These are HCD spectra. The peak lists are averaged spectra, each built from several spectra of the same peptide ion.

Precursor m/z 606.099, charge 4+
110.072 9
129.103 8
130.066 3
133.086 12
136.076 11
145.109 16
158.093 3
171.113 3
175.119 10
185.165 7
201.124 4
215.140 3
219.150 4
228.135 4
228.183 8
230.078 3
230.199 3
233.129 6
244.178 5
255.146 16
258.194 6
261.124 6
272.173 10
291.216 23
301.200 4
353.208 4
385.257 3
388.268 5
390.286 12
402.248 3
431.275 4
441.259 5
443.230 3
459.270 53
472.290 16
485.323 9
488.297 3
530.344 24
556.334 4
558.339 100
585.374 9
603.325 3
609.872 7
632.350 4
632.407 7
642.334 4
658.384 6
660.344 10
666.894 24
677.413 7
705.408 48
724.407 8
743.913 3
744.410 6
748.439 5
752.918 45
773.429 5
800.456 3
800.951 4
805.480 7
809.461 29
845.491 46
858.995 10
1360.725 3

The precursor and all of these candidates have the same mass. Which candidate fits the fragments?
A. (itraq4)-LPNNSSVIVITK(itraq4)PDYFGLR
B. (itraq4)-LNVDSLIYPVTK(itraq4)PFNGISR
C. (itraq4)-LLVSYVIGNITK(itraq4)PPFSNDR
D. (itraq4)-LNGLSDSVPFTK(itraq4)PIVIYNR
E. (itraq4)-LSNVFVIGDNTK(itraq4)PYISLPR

Candidate E, (itraq4)-LSNVFVIGDNTK(itraq4)PYISLPR.

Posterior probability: 99%
Labelled peaks:
175.12 y1
272.17 y2
385.26 y3
472.29 y4
585.37 y5
748.44 y6
845.49 y7
609.87 y9²⁺
666.89 y10²⁺
724.41 y11²⁺
752.92 y12²⁺
809.46 y13²⁺
859.00 y14²⁺
258.19 b1
459.27 b3
558.34 b4
705.41 b5
158.09 y1-NH3
255.15 y2-NH3
228.14 y4-NH3²⁺
658.38 y10-NH3²⁺
743.91 y12-H2O²⁺
744.41 y12-NH3²⁺
800.46 y13-H2O²⁺
800.95 y13-NH3²⁺
441.26 b3-H2O
230.20 a1
431.28 a3
530.34 a4
677.41 a5
171.11 internal IG
201.12 internal IS
230.08 internal DN
233.13 internal PY-CO
261.12 internal PY
488.30 internal NTK(itraq4)
603.33 internal DNTK(itraq4)
136.08 imm. Y
145.11 whole tag